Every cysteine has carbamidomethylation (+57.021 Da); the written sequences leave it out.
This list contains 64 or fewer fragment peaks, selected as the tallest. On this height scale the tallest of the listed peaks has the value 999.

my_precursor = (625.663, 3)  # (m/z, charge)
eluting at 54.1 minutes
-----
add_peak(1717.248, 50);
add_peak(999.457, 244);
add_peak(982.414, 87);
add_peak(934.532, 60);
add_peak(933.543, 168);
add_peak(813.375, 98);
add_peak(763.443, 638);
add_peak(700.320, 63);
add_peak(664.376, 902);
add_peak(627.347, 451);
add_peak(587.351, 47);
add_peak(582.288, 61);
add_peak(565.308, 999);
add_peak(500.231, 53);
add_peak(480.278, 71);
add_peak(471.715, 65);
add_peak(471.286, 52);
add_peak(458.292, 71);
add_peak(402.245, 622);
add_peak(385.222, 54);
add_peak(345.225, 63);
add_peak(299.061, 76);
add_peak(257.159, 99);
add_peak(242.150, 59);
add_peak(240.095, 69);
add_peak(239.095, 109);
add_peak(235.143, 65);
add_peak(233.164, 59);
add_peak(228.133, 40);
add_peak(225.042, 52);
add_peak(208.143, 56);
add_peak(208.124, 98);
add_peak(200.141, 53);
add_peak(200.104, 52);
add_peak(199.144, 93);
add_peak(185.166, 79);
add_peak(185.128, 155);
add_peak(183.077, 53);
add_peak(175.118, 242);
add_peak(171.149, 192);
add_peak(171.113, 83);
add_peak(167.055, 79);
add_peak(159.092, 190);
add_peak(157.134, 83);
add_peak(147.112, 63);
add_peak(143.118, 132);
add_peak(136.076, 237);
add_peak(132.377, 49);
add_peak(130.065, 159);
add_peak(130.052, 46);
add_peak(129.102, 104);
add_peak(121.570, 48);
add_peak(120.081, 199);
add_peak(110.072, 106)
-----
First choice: LAAQNEWEGLVVYGAVR, uncertain, 50% / LAAQNEWEGIVVYGAVR, uncertain, 50%
Leucine and isoleucine cannot be told apart here.
What each peak is, taking the likeliest candidate: 136.076 -> imm. Y | 143.118 -> internal GL-CO | 157.134 -> a2 | 159.092 -> imm. W | 171.113 -> internal GL | 171.149 -> internal VV-CO | 175.118 -> y1 | 185.128 -> b2 | 199.144 -> internal VV | 200.104 -> internal AQ | 228.133 -> internal GAV | 257.159 -> y2-NH3 | 345.225 -> y3 | 385.222 -> y4-NH3 | 402.245 -> y4 | 565.308 -> y5 | 664.376 -> y6 | 763.443 -> y7 | 933.543 -> y9 | 999.457 -> b9

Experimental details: Enzyme: trypsin. Run on Q Exactive, fragmented with HCD.